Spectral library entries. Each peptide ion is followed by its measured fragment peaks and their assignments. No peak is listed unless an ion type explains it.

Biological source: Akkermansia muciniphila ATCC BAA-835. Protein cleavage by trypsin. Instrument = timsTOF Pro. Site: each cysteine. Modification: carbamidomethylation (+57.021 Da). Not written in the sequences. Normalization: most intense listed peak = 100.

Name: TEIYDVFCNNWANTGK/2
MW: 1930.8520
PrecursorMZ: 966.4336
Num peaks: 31
231.097 11 b2
305.183 6 y3
344.179 24 b3
392.179 4 IYD internal
419.223 20 y4
473.237 1 y5-NH3
479.250 2 a4
490.260 20 y5
507.241 8 b4
536.191 2 FCNN internal
604.260 9 b5-H2O
622.270 26 b5
659.310 1 y6-NH3
676.338 14 y6
693.345 8 a6
703.326 11 b6-H2O
721.339 33 b6
790.381 11 y7
850.396 2 b7-H2O
868.408 7 b7
886.411 2 y8-H2O
904.422 14 y8
1064.450 15 y9
1211.524 14 y10
1310.598 7 y11
1408.585 3 y12-NH3
1588.673 20 y13
1683.761 2 y14-H2O
1701.754 18 y14
1830.810 4 y15
1931.852 100 precursor
Match confidence: 99%